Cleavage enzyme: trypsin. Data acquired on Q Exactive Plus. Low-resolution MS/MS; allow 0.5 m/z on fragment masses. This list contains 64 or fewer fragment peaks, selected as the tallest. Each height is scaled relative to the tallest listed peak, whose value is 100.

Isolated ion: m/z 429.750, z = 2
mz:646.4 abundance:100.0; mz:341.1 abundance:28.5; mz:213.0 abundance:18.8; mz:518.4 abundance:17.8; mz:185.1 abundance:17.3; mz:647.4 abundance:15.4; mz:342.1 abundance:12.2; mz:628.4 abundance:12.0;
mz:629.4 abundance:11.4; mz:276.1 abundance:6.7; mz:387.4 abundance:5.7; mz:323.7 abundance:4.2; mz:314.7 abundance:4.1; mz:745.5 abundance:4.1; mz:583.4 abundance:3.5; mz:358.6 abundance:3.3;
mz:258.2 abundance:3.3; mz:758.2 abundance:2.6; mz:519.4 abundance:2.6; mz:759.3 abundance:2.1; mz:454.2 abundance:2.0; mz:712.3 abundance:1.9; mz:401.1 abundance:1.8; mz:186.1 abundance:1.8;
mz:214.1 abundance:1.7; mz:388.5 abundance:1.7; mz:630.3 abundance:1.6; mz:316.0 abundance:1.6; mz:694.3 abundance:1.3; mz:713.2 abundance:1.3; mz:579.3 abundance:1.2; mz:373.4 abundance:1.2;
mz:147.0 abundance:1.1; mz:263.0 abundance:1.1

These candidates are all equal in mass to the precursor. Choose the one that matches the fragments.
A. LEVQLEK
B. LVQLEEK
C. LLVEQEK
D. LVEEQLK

B fits best. b and y ions matched to peaks: 7 for A, 12 for B, 6 for C and 9 for D.

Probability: 99%
Ions assigned: 646.4 -> y5, 341.1 -> b3, 213.0 -> b2, 518.4 -> y4, 185.1 -> a2, 647.4 -> y5 13C, 628.4 -> y5-H2O, 276.1 -> y2, 323.7 -> y5²⁺, 314.7 -> y5-H2O²⁺, 745.5 -> y6, 583.4 -> b5, 258.2 -> y2-H2O, 519.4 -> y4 13C